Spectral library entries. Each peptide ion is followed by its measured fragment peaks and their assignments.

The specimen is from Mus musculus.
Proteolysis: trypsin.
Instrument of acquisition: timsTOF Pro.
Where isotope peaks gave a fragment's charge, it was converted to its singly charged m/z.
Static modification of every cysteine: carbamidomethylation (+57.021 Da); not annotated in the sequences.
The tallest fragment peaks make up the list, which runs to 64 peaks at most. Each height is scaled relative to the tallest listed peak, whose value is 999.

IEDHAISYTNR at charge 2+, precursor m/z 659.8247
225.096	16	int. DH-CO
253.091	35	int. DH
324.128	48	int. DHA
354.139	11	?
356.153	14	?
358.160	12	b3
364.123	25	int. EDH-H2O
373.182	22	y3-NH3
382.136	54	int. EDH
390.206	26	y3
410.129	29	?
435.162	24	?
437.214	16	int. DHAI
450.199	11	?
453.171	43	int. EDHA
467.223	167	a4
477.209	16	b4-H2O
481.167	35	?
495.217	155	b4
520.248	12	?
524.247	17	?
536.247	15	y4-NH3
548.246	33	b5-H2O
553.272	85	y4
566.256	237	b5
588.244	10	?
623.279	27	y5-NH3
652.345	15	?
679.341	95	b6
709.366	16	?
735.379	14	y6-H2O
736.362	33	y6-NH3
748.364	17	b7-H2O
753.389	575	y6
766.374	30	b7
780.397	11	?
806.412	11	y7-H2O
807.402	19	y7-NH3
824.426	627	y7
834.414	16	?
911.424	21	b8-H2O
961.484	300	y8
1030.478	11	b9
1041.475	35	?
1058.491	37	y9-H2O
1076.512	442	y9
1169.525	19	?
1187.543	128	y10-H2O
1205.557	230	y10
1215.539	38	?
1279.601	311	?
1283.613	74	?
1300.628	121	?
1318.640	999	parent
Confidence: confident

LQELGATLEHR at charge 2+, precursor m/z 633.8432
209.101	40	?
222.082	58	?
241.083	40	?
300.152	78	?
313.174	59	?
336.146	55	?
353.172	35	?
354.131	55	?
354.155	163	?
357.197	51	?
371.185	130	?
390.229	71	?
397.209	44	?
411.187	123	?
448.756	61	y8 2+
450.220	42	?
456.270	43	?
457.207	62	?
464.064	39	?
482.216	52	?
483.291	34	?
484.050	23	?
496.279	27	?
550.777	56	?
554.307	190	y4
559.281	101	?
562.821	56	?
564.283	42	?
568.792	160	y10-NH3 2+
577.808	60	?
578.296	73	?
581.307	42	?
613.332	51	?
616.319	79	?
638.307	67	?
654.626	25	?
655.360	239	y5
658.362	21	?
685.409	62	?
714.362	34	?
722.374	64	?
726.394	233	y6
766.381	142	y7-NH3
783.410	999	y7
785.432	89	?
787.084	30	?
823.413	106	?
826.470	28	b8
836.476	86	?
851.421	16	?
878.468	55	?
896.500	526	y8
897.492	260	?
901.498	41	?
901.940	34	?
906.463	36	?
1007.528	70	y9-H2O
1009.765	16	?
1025.539	823	y9
1035.530	64	?
1136.594	37	?
1153.571	62	?
1154.592	51	?
1268.701	104	?
Confidence: confident

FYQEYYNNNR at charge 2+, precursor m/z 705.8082
238.081	155	?
283.147	213	?
289.159	96	y2
311.136	272	b2
343.207	86	?
366.175	205	?
389.119	81	?
399.186	96	?
421.162	128	?
434.730	179	?
439.193	258	b3
440.154	166	?
441.710	107	?
462.268	130	?
475.194	112	?
484.195	155	?
498.213	158	?
517.243	344	y4
541.740	156	?
564.124	205	?
569.779	136	?
574.262	145	?
576.248	153	?
592.209	164	?
592.310	169	?
593.659	159	?
600.654	158	?
637.818	151	?
647.752	169	?
663.285	166	?
666.784	166	?
680.302	802	y5
681.315	448	?
690.187	140	?
695.070	177	?
696.812	146	?
768.301	81	?
774.391	107	?
778.066	192	?
788.354	88	?
804.434	130	?
813.435	81	?
821.393	83	?
843.365	272	y6
844.373	566	?
879.340	117	?
898.300	89	?
935.471	349	?
937.443	78	?
952.433	128	?
954.418	122	?
955.394	122	?
972.418	999	?
1009.467	85	?
1022.532	128	?
1075.437	114	?
1075.486	79	?
1083.446	101	y8-NH3
1084.473	86	?
1085.532	80	?
1100.480	583	?
1182.550	94	?
1202.621	127	?
1209.576	85	?
Confidence: confident

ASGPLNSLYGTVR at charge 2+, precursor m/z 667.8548
325.182	97	?
327.199	100	?
348.156	30	?
375.237	63	y3
380.229	36	?
412.212	67	?
426.231	58	b5
432.253	362	y4
451.231	32	?
452.206	28	?
454.697	28	?
469.237	42	?
495.253	94	?
506.238	49	?
523.246	109	b6-NH3
537.304	28	?
540.276	62	b6
575.263	45	?
592.262	32	?
593.272	34	?
595.318	784	y5
604.343	40	?
608.759	33	?
610.288	45	b7-NH3
635.322	37	?
646.243	32	?
659.839	35	?
664.367	42	?
670.345	44	?
698.812	28	?
708.401	446	y6
717.438	28	?
718.385	39	?
722.385	40	b8-H2O
728.348	27	?
735.363	27	?
745.391	27	?
777.418	62	y7-H2O
795.431	999	y7
891.462	72	y8-H2O
892.449	131	y8-NH3
893.471	55	?
905.399	43	?
910.478	506	?
920.447	88	?
947.391	29	?
1005.536	76	y9-NH3
1022.557	370	y9
1033.536	35	?
1050.490	45	?
1102.590	161	y10-NH3
1116.558	29	?
1119.611	591	y10
1129.560	67	?
1159.609	193	y11-NH3
1176.635	236	y11
1255.629	62	?
1264.671	58	?
1316.682	45	?
1320.581	27	?
1335.609	352	?
1451.725	34	?
1508.735	113	?
1655.804	61	?
Confidence: confident